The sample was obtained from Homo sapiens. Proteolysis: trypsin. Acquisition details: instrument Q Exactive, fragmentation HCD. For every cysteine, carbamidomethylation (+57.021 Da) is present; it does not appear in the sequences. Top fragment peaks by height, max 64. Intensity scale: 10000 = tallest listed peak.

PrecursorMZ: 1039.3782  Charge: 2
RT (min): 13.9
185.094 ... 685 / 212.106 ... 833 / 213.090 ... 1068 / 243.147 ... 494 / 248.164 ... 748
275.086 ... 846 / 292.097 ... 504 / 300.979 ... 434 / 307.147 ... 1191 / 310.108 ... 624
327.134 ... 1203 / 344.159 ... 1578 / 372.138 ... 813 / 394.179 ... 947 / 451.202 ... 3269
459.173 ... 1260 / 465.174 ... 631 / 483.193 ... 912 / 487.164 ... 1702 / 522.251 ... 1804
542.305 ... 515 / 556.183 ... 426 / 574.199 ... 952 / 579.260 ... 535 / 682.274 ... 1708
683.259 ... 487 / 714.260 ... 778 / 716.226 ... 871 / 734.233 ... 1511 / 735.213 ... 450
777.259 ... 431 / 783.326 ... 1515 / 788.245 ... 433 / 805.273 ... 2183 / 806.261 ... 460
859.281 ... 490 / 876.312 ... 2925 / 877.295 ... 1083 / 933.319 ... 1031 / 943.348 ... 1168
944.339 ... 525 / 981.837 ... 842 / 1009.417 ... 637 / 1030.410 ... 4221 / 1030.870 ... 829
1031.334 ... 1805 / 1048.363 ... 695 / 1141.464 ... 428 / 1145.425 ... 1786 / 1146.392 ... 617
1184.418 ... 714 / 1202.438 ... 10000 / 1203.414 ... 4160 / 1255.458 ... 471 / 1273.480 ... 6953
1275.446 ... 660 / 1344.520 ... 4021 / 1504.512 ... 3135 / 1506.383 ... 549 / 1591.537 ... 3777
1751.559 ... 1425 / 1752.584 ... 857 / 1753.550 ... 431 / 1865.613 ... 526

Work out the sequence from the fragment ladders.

The uncharged mass of the precursor at m/z 1039.3782 (2+) is 2076.742 Da.

Reading the y ions from the C-terminus, with water plus a proton (19.018) as the start:
y2 307.147: +288.129 = possibly C(+57.02) + K (order not shown)
y3 394.179: +87.032 = S
y4 451.202: +57.023 = G
y6 682.274: +231.072 = possibly A + C(+57.02) (order not shown)
y7 783.326: +101.052 = T
y8 943.348: +160.022 = C(+57.02)
y10 1145.425: +202.077 = possibly A + M, or D + S, or T + T (order not shown)
y11 1202.438: +57.013 = G
y12 1273.480: +71.042 = A
y13 1344.520: +71.040 = A
Gap between the last y ion and the whole peptide (MH+): 733.23 = a gap, left open

b series, reading in from the N-terminus, initial value a proton (1.007):
b2 213.090: +212.083 = possibly D + P (order not shown)
b3 327.134: +114.044 = N
b4 487.164: +160.030 = C(+57.02)
b5 574.199: +87.035 = S
b6 734.233: +160.034 = C(+57.02)
b7 805.273: +71.040 = A
b8 876.312: +71.039 = A
b9 933.319: +57.007 = G
b10 1048.363: +115.044 = D

The complement of y 943.348 lies 87.05 from b 1048.363: S

The steps fix [212.083 Da]NCSCAAGDSCT[231.072 Da]GS[288.129 Da], where a mass stands for residues that they leave open.

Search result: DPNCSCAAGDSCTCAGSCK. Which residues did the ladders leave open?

- DP: calculated 212.080, observed 212.083
- C[+57.0215]A: calculated 231.068, observed 231.072
- C[+57.0215]K: calculated 288.126, observed 288.129
The peptide's calculated mass is 2076.706 Da.

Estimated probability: 99%
Fragment annotation:
185.09	a2
212.11	PN internal
213.09	b2
275.09	NC internal
307.15	y2
310.11	b3-NH3
327.13	b3
372.14	PNC internal
394.18	y3
451.20	y4
459.17	a4
487.16	b4
556.18	b5-H2O
574.20	b5
682.27	y6
716.23	b6-H2O
734.23	b6
783.33	y7
788.25	b7-NH3
805.27	b7
859.28	b8-NH3
876.31	b8
933.32	b9
943.35	y8
981.84	y18(2+)
1030.87	precursor-NH3(2+)
1031.33	b10-NH3
1048.36	b10
1145.43	y10
1184.42	y11-H2O
1202.44	y11
1255.46	y12-H2O
1273.48	y12
1344.52	y13
1504.51	y14
1591.54	y15
1753.55	b17-H2O
1865.61	y17